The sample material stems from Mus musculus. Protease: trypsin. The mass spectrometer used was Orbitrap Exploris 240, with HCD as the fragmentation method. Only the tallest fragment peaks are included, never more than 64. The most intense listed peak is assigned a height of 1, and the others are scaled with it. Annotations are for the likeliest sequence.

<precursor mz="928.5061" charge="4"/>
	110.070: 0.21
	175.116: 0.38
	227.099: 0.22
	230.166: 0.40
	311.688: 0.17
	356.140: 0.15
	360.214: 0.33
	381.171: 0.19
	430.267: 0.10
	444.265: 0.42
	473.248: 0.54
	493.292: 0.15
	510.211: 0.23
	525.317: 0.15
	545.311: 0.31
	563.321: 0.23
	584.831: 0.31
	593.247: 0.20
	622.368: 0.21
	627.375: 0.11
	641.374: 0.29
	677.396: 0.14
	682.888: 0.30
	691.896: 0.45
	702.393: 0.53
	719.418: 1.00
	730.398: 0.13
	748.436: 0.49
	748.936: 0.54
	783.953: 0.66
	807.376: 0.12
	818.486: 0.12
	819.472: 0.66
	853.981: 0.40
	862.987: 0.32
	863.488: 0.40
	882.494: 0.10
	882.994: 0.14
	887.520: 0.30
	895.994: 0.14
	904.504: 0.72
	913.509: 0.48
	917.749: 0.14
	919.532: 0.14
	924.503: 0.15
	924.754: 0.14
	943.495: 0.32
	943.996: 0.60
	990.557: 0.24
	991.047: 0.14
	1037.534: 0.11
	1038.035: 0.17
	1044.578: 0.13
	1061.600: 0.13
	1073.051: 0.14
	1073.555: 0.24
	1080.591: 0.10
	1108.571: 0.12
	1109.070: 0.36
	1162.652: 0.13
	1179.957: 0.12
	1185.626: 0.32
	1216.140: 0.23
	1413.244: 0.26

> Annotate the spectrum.
175.116 (y1+ +R), 525.317 (y4+ +PPR), 622.368 (y5+ +P), 311.688 (y5++), 719.418 (y6+ +P), 360.214 (y6++), 818.486 (y7+ +V), 919.532 (y8+ +T), 1061.600 (y10+ +AA), 1162.652 (y11+ +T), 943.495 (y18++), 1037.534 (y20++ +ST), 1073.051 (y21++ +A), 1108.571 (y22++ +A), 473.248 (b3+ +(tmt)-GAD), 887.520 (b5+ +GK(tmt)), 444.265 (b5++), 584.831 (b8++ +PPS), 641.374 (b9++ +L), 691.896 (b10++ +T), 748.436 (b11++ +L), 783.953 (b12++ +A), 819.472 (b13++ +A), 862.987 (b14++ +S), 913.509 (b15++ +T), 702.393 (y6-NH3+), 1044.578 (y10-NH3+), 682.888 (b10-H2O++), 853.981 (b14-H2O++), 904.504 (b15-H2O++), 227.099 (internal PE), 356.140 (internal PEE), 381.171 (internal PGPE), 510.211 (internal PGPEE), 545.311 (internal PPPPR), 230.166 (tag ion), 748.936 (b11++ isotope), 863.488 (b14++ isotope), 943.996 (y18++ isotope), 1038.035 (y20++ isotope), 1073.555 (y21++ isotope)

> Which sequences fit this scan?
(tmt)-GADGK(tmt)PPSLTLAASTPGPEETLTAATVPPPPRR
ID confidence: 99%

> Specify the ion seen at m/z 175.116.
m/z 175.116 corresponds to y1+, i.e. the last residue (R), charge 1+.

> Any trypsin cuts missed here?
Missed cleavages: 1; C-terminal to R32.